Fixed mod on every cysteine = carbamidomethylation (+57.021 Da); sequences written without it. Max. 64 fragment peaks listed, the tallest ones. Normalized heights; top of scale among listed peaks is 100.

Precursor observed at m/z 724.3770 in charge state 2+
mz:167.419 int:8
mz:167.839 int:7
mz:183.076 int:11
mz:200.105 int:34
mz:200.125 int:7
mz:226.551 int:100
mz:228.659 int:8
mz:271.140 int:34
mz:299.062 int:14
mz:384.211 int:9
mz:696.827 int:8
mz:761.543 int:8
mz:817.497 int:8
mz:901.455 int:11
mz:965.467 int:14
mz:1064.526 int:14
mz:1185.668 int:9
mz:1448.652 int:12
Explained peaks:
965.47	y8
1064.53	y9 +V
200.11	b2 +AQ
271.14	b3 +A
183.08	b2-NH3
Candidate peptides:
* AQALVAQM[Oxidation]TLEEK, probability 0.75
* AQALVAQM[Oxidation]TIEEK, probability 0.15
The I/L forms fit the peaks equally well.
Observed mass: 1446.739 Da

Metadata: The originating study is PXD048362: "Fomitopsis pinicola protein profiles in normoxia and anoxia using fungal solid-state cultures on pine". The sample was prepared from Fomitopsis pinicola. Shotgun proteomics compared the brown-rot fungus Fomitopsis pinicola grown in solid-state culture on pine wood under normoxia (air) and anoxia (nitrogen). The aim was to characterise the molecular changes, including wood-degrading enzymes, induced by each atmosphere. Digestion was done with trypsin. What were the spectra measured on? Orbitrap Exploris 480.